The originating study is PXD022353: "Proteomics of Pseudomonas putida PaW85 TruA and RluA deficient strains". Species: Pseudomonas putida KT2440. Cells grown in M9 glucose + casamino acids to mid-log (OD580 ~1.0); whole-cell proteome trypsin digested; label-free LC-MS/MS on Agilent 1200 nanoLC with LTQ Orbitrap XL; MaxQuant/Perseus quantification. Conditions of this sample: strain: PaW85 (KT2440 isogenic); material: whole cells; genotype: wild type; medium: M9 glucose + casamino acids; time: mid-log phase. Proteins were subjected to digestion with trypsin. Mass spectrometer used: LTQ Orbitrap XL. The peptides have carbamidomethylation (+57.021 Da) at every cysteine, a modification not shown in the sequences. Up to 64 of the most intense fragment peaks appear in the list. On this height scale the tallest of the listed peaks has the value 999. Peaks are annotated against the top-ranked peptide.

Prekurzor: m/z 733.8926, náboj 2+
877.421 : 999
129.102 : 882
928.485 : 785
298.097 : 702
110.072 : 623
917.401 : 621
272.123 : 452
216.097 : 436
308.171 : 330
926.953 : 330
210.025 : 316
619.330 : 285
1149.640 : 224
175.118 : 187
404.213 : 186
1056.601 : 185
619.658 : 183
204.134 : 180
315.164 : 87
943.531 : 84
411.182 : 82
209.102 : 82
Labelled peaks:
* 204.13 = y2 +GK
* 404.21 = y4 +AE
* 1056.60 = y11
* 298.10 = b2 +HC
* 411.18 = b3 +I
* 129.10 = y1-H2O
* 315.16 = y3-H2O
* 110.07 = imm H
Call: HCIIGANALIAEGK - 90%
Explained intensity: 36%
Bonds covered: 4 of 13
Order not shown by the fragments: H1-C2, I4-I10, A11-E12, G13-K14